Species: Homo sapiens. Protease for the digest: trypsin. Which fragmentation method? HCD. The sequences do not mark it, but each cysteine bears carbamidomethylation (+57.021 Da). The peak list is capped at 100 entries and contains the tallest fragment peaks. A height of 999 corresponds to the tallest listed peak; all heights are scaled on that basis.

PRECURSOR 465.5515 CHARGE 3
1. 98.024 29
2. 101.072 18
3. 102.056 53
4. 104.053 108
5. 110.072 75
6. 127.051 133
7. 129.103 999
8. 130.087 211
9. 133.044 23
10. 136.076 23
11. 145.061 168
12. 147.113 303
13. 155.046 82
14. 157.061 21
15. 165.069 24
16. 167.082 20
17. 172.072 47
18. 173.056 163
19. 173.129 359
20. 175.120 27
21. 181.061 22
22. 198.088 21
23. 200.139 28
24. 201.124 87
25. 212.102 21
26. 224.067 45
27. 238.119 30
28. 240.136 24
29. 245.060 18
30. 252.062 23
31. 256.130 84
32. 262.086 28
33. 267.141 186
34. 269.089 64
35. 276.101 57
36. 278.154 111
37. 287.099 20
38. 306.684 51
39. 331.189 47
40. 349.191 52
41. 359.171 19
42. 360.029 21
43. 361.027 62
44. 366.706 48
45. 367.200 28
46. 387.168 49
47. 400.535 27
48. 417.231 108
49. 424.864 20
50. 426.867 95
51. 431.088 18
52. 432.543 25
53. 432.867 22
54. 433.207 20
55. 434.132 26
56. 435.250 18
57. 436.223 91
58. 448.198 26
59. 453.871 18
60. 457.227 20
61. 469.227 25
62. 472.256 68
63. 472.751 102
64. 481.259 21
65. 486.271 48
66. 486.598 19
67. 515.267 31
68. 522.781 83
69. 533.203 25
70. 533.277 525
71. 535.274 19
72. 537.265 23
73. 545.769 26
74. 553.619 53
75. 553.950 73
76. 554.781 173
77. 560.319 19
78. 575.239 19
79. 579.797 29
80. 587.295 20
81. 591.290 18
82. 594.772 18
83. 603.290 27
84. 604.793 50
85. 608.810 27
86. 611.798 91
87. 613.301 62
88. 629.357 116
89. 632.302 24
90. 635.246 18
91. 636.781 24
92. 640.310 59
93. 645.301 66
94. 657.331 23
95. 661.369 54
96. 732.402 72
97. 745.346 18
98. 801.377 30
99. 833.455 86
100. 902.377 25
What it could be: {"DGNM(+15.99)QTAKPSAMK": "confident, 99%"}
PTMs: oxidation on M4; Chemical formula: C55H95N17O21S2; Monoisotopic mass: 1393.6330 Da; Intensity explained: 66%; Stretches of unproven order: none
Marked peaks: 129.103 = y1-H2O, 533.277 = y5, 147.113 = y1, 130.087 = y1-NH3, 267.141 = y5²⁺, 554.781 = y10²⁺, 145.061 = a2, 173.056 = b2, 278.154 = y2, 417.231 = y8²⁺, 104.053 = immonium M, 472.751 = y9-NH3²⁺, 436.223 = y4, 611.798 = y11²⁺, 833.455 = y8, 256.130 = int PSA, 522.781 = y10-CH4SO²⁺, 155.046 = b2-H2O, 732.402 = y7, 472.256 = y9-H2O²⁺, 269.089 = b3-H2O, 640.310 = y12²⁺, 276.101 = int M(+15.99)Q, 661.369 = y6, 349.191 = y3, 387.168 = int PSAM, 366.706 = y7²⁺, 172.072 = int GN, 331.189 = y6²⁺, 515.267 = y5-H2O, 238.119 = int PSA-H2O, 579.797 = y11-CH4SO²⁺, 200.139 = int AK, 262.086 = int NM(+15.99), 603.290 = y11-NH3²⁺, 545.769 = y10-H2O²⁺, 434.132 = b4, 481.259 = y9²⁺, 287.099 = b3, 101.072 = immonium Q